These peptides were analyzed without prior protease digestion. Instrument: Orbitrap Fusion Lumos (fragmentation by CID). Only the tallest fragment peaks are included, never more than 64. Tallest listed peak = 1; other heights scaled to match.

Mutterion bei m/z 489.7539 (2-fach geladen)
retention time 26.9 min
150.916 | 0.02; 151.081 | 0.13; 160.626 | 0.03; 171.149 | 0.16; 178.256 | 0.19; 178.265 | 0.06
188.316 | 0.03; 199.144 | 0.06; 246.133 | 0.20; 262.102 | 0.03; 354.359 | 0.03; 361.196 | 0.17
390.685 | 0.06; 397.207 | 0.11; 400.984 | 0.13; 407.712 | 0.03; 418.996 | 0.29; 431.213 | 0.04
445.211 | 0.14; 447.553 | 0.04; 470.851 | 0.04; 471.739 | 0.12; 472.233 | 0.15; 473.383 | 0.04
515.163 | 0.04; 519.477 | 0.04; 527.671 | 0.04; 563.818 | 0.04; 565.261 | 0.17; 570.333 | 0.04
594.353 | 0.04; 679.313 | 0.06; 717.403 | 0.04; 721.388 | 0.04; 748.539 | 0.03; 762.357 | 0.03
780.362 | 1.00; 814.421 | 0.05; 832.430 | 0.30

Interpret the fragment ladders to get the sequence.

With a charge of 2+, the precursor at m/z 489.7539 amounts to 977.493 Da as a neutral molecule.

y series, C-terminal residue first, counted from water plus a proton (19.018):
y2 262.102: +243.084 = a gap, perhaps D + Q, or E + N, or G + W
y? 679.313: +417.211 = an open gap
y? 780.362: +101.049 = T
Beyond the last y ion, up to the whole peptide (MH+): 198.14 = a gap consistent with V + V

Reading from the N-terminal end, the b series starts at a proton (1.007):
b2 199.144: +198.137 = a gap consistent with V + V
b? 570.333: +371.189 = an open gap
b? 717.403: +147.070 = F
b? 832.430: +115.027 = D
From the last b ion to the whole peptide (MH+, less water): 128.06 = Q

Joining the ladders at b 570.333 and y 679.313: 270.14 = a gap, perhaps N + R

Combined: (198.137 Da)T(270.14 Da)FDQ. These steps give only the mass of each gap.

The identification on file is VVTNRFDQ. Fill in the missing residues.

198.137: VV, 198.137 by calculation
270.14: NR, 270.144 by calculation
Calculated mass 977.493 Da; observed 977.493 Da.

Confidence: very likely, 95%
Marked peaks:
262.10: y2 +DQ
679.31: y5 +NRF
780.36: y6 +T
390.69: y6^2
199.14: b2 +VV
570.33: b5 +TNR
717.40: b6 +F
832.43: b7 +D
762.36: y6-H2O
431.21: y7-H2O^2
397.21: b4-NH3
814.42: b7-H2O
407.71: b7-H2O^2
171.15: a2